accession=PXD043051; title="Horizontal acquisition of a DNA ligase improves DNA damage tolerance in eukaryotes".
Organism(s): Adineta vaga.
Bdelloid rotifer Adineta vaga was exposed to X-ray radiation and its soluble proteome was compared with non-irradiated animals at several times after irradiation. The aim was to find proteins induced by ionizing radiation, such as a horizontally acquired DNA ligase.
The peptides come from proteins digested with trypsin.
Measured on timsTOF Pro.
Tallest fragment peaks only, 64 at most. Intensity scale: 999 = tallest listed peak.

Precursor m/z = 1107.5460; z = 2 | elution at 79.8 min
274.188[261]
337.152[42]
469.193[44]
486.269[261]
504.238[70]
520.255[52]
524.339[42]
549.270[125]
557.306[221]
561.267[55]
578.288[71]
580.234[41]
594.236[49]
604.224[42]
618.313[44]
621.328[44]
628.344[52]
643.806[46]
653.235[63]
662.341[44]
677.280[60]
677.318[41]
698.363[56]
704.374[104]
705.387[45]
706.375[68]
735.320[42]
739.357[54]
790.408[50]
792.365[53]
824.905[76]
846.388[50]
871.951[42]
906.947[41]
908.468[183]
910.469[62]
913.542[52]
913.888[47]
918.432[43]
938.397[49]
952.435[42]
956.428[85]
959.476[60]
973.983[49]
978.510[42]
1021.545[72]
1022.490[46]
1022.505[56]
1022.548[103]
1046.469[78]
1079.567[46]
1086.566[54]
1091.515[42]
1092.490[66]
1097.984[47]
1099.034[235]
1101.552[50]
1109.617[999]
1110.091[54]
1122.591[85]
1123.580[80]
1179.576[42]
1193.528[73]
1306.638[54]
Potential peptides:
* GLTNYWGYHTIGFFAPDVR: 99%
Elemental formula: C106H144N26O27
Mass error: +3.6 ppm
Bonds covered: 10 of 18
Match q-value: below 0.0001
Precursor neutral mass: 2213.077 Da
Ion assignments:
| m/z | ion |
|---|---|
| 486.27 | y4 |
| 274.19 | y2 |
| 1099.03 | prec-NH3²⁺ |
| 557.31 | y5 |
| 908.47 | y8 |
| 549.27 | b5 |
| 704.37 | y6 |
| 1122.59 | y10 |
| 824.91 | y14-NH3²⁺ |
| 1193.53 | b10 |
| 1021.55 | y9 |
| 1092.49 | b9 |
| 1306.64 | b11 |
| 792.37 | b7 |
| 938.40 | b8-NH3 |
| 1022.49 | y17²⁺ |
| 621.33 | y11-H2O²⁺ |